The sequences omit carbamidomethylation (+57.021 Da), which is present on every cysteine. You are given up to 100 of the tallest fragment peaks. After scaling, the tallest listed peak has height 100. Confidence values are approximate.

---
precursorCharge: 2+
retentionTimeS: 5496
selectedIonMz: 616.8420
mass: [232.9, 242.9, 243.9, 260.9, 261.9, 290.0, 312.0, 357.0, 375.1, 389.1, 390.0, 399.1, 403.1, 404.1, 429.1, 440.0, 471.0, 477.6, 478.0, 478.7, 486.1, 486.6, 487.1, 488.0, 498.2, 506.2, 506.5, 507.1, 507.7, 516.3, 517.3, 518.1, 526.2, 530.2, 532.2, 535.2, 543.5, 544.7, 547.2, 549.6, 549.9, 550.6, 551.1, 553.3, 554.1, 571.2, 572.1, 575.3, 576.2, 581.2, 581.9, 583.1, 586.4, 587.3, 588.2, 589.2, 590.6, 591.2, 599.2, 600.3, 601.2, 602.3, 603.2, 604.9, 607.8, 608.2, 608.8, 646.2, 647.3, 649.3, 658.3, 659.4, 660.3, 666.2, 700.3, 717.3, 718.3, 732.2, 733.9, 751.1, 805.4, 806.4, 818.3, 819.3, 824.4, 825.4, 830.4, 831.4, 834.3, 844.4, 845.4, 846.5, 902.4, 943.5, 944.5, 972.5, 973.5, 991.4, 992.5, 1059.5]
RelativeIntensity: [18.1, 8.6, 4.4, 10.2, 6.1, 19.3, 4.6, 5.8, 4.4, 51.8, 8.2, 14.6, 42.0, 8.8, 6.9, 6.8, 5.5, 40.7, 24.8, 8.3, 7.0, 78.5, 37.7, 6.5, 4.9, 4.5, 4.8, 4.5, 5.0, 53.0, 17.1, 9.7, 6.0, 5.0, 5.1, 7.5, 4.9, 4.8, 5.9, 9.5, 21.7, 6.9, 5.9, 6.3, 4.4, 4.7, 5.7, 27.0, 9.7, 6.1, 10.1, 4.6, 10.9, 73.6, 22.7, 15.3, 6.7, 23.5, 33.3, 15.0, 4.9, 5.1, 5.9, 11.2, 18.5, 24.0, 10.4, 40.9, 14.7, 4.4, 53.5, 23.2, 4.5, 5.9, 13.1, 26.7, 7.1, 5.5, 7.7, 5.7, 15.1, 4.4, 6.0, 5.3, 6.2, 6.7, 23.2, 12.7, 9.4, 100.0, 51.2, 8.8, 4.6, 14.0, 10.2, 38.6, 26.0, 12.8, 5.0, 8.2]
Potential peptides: {"FLQWAALIDR": "99%"}
Modifications: none | Chemical formula: C59H89N15O14 | Mass error: -1.5 ppm | Intensity explained: 58% | Order not shown by the fragments: F1-L2, D9-R10
Fragment ions: 290.0 y2, 403.1 y3, 516.3 y4, 587.3 y5, 658.3 y6, 844.4 y7, 972.5 y8, 486.6 y8(2+), 389.1 b3, 575.3 b4, 646.2 b5, 717.3 b6, 830.4 b7, 943.5 b8, 498.2 y4-H2O, 700.3 b6-NH3, 547.2 a4, 607.8 prec-H2O(2+), 390.0 b3 iso1, 404.1 y3 iso1, 517.3 y4 iso1, 576.2 b4 iso1, 588.2 y5 iso1, 647.3 b5 iso1, 659.4 y6 iso1, 718.3 b6 iso1, 831.4 b7 iso1, 845.4 y7 iso1, 944.5 b8 iso1, 973.5 y8 iso1

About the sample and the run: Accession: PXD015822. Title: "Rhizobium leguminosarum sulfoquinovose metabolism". Taxon: Rhizobium cf. leguminosarum. Sample conditions: material: whole cell lysate; treatment: sulfoquinovose. The sample was digested using trypsin. Spectra were acquired by CID fragmentation; the instrument was LTQ Orbitrap Elite. Fragments were measured at unit resolution, so match them within 0.5 m/z.